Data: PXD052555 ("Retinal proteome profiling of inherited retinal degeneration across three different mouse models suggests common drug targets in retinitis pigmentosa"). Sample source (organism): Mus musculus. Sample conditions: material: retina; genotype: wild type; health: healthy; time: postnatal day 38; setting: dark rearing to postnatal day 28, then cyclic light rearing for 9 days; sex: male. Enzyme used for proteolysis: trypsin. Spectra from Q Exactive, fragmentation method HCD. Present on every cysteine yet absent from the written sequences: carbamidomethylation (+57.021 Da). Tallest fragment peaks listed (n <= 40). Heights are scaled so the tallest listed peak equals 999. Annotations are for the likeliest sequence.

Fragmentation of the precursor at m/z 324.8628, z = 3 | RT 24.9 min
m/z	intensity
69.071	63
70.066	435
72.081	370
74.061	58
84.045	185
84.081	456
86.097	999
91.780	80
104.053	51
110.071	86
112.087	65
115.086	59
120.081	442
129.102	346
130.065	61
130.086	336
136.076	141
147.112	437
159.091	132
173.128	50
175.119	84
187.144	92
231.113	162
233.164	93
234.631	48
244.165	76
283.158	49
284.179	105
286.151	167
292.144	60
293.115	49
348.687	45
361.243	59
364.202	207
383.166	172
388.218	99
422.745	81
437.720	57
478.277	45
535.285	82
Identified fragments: y1 at 147.112; y1^2 at 74.061; b2 at 286.151; b5^2 at 364.202; y1-H2O at 129.102; y1-NH3 at 130.086; immonium V at 72.081; immonium E-H2O at 84.045; immonium K-NH3 at 84.081; immonium R-NH3 at 112.087; immonium W at 159.091
ID: REVWRVK [75%]
Precursor neutral mass: 971.567 Da